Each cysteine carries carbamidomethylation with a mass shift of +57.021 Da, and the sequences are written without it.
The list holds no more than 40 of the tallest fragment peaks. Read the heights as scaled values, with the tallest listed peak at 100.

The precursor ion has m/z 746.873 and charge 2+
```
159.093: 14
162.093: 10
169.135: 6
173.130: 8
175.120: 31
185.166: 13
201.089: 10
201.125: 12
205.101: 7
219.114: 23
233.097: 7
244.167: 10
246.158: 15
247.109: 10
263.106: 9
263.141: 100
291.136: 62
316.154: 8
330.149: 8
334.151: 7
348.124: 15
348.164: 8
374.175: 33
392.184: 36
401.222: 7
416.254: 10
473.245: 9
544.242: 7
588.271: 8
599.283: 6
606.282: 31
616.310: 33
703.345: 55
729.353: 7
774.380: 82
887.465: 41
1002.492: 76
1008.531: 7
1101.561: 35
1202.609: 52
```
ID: [Delta:H(2)C(2)]-TYTVDIASPSGEAR - 65%; none of these - 35%
Fragment ions:
| m/z | ion |
|---|---|
| 175.12 | y1 |
| 246.16 | y2 |
| 616.31 | y6 |
| 703.35 | y7 |
| 774.38 | y8 |
| 887.47 | y9 |
| 1002.49 | y10 |
| 1101.56 | y11 |
| 1202.61 | y12 |
| 291.14 | b2 |
| 392.18 | b3 |
| 606.28 | b5 |
| 599.28 | y6-17 |
| 374.18 | b3-18 |
| 473.25 | b4-18 |
| 588.27 | b5-18 |
| 263.14 | a2 |
| 173.13 | int TV-28 |
| 201.09 | int EA |
| 201.13 | int TV |
| 316.15 | int TVD |

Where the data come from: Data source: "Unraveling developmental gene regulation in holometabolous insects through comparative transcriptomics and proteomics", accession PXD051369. This one is from Bombyx mori. The sample: material: whole animal; time: egg, freshly laid (white); stage: egg. The proteins were cleaved with trypsin. Instrument used: Orbitrap Exploris 480. Fragmentation used: HCD.